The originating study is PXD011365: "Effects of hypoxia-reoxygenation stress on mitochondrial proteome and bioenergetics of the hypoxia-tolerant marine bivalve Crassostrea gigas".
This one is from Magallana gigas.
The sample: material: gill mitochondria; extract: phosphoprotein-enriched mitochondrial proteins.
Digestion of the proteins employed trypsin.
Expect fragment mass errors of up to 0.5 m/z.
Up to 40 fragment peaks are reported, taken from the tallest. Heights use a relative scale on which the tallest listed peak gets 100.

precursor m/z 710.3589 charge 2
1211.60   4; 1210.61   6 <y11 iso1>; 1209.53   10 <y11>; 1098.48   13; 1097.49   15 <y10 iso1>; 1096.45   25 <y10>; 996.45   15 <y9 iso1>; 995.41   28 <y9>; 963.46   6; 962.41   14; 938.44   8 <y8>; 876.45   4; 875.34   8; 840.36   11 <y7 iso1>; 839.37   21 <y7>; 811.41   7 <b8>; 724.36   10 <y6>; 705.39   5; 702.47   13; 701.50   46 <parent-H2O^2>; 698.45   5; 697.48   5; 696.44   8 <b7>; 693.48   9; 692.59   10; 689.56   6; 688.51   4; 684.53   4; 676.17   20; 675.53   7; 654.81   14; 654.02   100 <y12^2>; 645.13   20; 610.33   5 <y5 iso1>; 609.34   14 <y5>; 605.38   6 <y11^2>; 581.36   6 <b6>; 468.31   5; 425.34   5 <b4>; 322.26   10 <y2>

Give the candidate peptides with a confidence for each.
IPLTGVDDSAEFR, probability 99%

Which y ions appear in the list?
y2, y5, y6, y7, y8, y9, y10, y11 and y12.

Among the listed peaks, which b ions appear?
b4, b6, b7 and b8.